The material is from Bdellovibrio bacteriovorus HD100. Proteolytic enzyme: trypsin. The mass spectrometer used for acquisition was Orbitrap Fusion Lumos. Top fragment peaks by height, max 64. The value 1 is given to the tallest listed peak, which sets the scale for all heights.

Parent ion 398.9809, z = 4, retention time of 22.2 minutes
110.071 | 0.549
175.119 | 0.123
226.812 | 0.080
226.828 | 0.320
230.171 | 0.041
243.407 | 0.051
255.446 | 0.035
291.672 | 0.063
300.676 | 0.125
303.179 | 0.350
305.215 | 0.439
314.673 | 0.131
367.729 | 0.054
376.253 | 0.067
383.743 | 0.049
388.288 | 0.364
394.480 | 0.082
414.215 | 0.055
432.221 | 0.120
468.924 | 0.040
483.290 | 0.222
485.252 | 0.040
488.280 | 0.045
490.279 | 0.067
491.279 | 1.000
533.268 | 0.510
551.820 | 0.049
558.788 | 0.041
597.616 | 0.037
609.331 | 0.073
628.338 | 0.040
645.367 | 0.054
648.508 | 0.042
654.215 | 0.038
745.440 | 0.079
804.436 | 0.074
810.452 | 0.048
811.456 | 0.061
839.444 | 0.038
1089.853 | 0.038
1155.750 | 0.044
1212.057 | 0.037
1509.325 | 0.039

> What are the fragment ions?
[(175.119, "y1+ +R"), (303.179, "y2+ +Q"), (432.221, "y3+ +E"), (533.268, "y4+ +T"), (483.290, "y5++ +K[TMTpro]"), (551.820, "y6++ +H"), (609.331, "y7++ +D"), (376.253, "b1+ +[TMTpro]-A"), (491.279, "b2+ +D"), (628.338, "b3+ +H"), (314.673, "b3++"), (414.215, "y3-H2O+"), (394.480, "parent-H2O++++"), (110.071, "immonium H"), (305.215, "tag ion")]

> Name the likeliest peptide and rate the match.
- [TMTpro]-ADHK[TMTpro]TEQR, 0.99

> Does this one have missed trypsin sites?
Number missed: 1, directly after K4.